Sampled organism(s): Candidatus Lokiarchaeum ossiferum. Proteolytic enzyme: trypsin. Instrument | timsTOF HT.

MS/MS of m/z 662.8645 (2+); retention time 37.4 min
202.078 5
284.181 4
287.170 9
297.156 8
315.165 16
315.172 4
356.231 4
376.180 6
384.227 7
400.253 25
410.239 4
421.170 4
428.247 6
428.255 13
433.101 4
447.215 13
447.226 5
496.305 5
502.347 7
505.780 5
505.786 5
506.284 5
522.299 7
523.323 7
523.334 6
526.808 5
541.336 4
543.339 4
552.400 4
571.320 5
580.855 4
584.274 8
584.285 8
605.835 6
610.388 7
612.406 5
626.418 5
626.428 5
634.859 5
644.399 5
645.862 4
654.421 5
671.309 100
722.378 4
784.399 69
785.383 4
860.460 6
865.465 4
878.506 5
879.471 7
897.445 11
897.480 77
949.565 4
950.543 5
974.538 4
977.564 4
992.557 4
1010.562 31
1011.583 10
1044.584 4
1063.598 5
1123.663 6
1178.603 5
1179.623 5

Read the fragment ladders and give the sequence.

Precursor record: m/z 662.8645 | charge 2+ | neutral mass 1323.714 Da.

We read the y series from the C-terminus, starting from water plus a proton (19.018):
y 376.180: +357.162 = a gap of unknown composition
y 447.215: +71.035 = A
y 584.274: +137.059 = H
y 671.309: +87.035 = S
y 784.399: +113.090 = L/I
y 897.480: +113.081 = L/I
y 1010.562: +113.082 = L/I
y 1123.663: +113.101 = L/I
The gap from the last y ion to the whole peptide (MH+) is 201.06, which corresponds to possibly N + S

From the N-terminus, the b series, with one proton (1.007) as its origin:
b 315.165: +314.158 = possibly K + W, or Q + W
b 428.247: +113.082 = L/I
b 541.336: +113.089 = L/I
b 654.421: +113.085 = L/I
b 878.506: +224.085 = possibly H + S
b 1063.598: +185.092 = possibly A + N, or G + Q
Last b ion to MH+ minus water: 243.11 = possibly D + K, or G + W, or R + S

Across the two ladders, b 1063.598 to the complement of y 376.180: 114.05 = a gap consistent with N, or G + G

That gives [201.06]LLLLSHA[114.05][243.11]; these steps do not settle the rest. L = Leu or Ile.

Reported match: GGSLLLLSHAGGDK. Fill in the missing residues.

GGS accounts for the 201.06 gap (calc. 201.075).
GG accounts for the 114.05 gap (calc. 114.043).
DK accounts for the 243.11 gap (calc. 243.122).
Calculated mass 1323.715 Da; observed 1323.714 Da.

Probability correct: 99%
Fragment matches:
671.309,y7
897.480,y9
784.399,y8
1010.562,y10
400.253,a5
315.165,b4
447.215,y5
287.170,a4
584.274,y6
297.156,b4-H2O
523.323,b6-H2O
879.471,y9-H2O
428.247,b5
376.180,y4
605.835,y12++
1123.663,y11
506.284,y10++ 13C
654.421,b7
626.418,a7
878.506,b9
1178.603,b13
1063.598,b12
505.786,y10++
949.565,b10
541.336,b6
410.239,b5-H2O
992.557,y10-H2O